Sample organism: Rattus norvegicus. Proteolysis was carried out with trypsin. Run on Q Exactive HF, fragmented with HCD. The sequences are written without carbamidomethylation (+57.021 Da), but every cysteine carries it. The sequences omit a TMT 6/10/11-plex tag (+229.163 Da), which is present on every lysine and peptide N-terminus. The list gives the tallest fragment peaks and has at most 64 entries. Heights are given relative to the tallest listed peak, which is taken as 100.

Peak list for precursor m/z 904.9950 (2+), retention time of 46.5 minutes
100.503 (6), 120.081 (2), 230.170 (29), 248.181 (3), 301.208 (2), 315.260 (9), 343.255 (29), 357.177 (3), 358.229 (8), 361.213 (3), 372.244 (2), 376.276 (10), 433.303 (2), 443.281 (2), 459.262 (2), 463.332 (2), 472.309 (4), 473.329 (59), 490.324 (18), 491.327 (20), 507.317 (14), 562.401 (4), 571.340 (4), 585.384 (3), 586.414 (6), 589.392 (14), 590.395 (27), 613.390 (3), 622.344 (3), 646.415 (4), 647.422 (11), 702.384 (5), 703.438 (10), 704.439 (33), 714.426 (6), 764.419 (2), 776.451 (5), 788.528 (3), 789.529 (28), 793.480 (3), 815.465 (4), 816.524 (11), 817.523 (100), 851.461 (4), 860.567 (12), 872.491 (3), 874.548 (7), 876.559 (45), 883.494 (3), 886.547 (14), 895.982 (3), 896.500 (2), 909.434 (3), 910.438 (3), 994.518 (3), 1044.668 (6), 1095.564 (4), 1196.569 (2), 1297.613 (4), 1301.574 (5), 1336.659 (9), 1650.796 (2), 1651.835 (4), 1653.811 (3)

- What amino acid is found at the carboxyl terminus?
  K, that is, lysine.

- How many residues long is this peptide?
  Number of residues: 12.

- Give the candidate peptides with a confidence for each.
  AAAQMIGWYDPK (confidence 0.99)

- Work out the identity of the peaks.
  - y_2, 473.33
- whole tag, 230.17
- y_1, 376.28
- b_10, 1336.66
- b_5, 702.38
- b_6, 815.47
- b_4, 571.34
- precursor-H2O²⁺, 895.98
- b_7, 872.49
- y_6, 994.52
- b_2, 372.24
- b_1, 301.21
- b_3, 443.28

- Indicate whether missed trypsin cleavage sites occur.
  None.

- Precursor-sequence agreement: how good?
  Calculated m/z: 904.9921; error: +3.2 ppm.

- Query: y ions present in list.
  y1, y2 and y6.